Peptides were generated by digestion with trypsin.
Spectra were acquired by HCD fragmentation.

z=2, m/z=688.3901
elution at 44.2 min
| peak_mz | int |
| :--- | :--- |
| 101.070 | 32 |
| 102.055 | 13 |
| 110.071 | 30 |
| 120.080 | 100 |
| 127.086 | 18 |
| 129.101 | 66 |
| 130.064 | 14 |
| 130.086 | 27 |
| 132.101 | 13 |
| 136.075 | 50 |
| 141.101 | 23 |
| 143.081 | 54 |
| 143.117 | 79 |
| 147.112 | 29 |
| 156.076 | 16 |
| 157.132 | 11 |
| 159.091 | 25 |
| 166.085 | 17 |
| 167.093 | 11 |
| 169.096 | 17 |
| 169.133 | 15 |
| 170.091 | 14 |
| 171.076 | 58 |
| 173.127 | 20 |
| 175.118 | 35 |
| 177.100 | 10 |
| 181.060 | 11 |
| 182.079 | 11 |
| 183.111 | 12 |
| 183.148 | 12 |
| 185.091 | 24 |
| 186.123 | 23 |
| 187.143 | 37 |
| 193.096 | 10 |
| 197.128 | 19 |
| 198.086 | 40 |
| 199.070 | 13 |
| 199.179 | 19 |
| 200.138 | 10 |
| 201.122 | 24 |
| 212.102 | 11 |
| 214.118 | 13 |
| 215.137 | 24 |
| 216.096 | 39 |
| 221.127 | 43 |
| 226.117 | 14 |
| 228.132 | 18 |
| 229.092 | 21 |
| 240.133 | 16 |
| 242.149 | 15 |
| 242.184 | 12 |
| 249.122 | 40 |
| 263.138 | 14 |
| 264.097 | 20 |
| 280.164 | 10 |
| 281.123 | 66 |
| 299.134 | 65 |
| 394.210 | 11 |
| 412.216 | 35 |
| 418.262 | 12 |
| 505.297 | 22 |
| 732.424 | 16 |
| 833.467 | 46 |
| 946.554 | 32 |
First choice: [Carbamidomethyl]-GTTLITNLSSALK
Match confidence: 0.70
Peak annotations: 147.112 (y1), 418.262 (y4), 505.297 (y5), 732.424 (y7), 833.467 (y8), 946.554 (y9), 216.096 (b2), 129.101 (y1-H2O), 130.086 (y1-NH3), 242.184 (y2-H2O), 198.086 (b2-H2O), 299.134 (b3-H2O), 412.216 (b4-H2O)